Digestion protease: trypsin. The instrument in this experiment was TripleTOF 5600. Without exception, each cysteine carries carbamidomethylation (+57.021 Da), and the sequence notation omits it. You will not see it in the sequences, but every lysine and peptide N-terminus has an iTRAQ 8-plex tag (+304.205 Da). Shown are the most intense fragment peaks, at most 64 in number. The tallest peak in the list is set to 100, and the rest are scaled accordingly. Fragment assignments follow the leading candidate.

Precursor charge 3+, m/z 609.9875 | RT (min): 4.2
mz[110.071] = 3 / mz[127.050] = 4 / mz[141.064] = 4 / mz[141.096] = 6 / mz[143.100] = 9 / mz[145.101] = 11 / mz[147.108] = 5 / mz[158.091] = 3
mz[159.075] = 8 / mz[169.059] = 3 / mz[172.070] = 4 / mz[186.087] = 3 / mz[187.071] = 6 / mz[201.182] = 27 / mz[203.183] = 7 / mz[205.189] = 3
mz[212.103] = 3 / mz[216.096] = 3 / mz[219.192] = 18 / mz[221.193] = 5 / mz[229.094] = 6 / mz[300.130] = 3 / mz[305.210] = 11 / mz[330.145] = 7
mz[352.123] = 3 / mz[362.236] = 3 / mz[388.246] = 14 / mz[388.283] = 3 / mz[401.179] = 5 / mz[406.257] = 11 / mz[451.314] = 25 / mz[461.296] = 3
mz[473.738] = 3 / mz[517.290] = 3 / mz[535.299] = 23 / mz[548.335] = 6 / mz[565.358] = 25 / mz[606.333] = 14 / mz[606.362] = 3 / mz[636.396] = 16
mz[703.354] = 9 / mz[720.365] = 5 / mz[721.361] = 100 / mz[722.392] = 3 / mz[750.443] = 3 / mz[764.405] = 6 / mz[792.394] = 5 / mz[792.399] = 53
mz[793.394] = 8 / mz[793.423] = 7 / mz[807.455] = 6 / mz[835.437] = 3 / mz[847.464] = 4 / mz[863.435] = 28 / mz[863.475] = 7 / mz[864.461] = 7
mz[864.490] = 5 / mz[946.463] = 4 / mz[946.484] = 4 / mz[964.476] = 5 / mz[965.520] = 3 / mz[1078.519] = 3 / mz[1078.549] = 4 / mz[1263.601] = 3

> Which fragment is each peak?
141.064 -> TG-H2O internal; 158.091 -> NA-CO internal; 159.075 -> TG internal; 172.070 -> GN internal; 186.087 -> NA internal; 187.071 -> AD internal; 216.096 -> TGG internal; 229.094 -> GGN internal; 300.130 -> NAN internal; 305.210 -> tag ion; 406.257 -> b1; 451.314 -> y1; 517.290 -> b2-H2O; 535.299 -> b2; 548.335 -> y2-NH3; 565.358 -> y2; 606.333 -> b3; 636.396 -> y3; 703.354 -> b4-H2O; 721.361 -> b4; 750.443 -> y4; 764.405 -> a5; 792.399 -> b5; 807.455 -> y5; 835.437 -> a6; 863.435 -> b6; 946.463 -> b7-H2O; 964.476 -> b7; 965.520 -> y7; 1078.519 -> b9; 1263.601 -> b11

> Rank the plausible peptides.
TEADAATGGNANK
ID confidence: 99%

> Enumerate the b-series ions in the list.
b1, b2, b3, b4, b5, b6, b7, b9 and b11.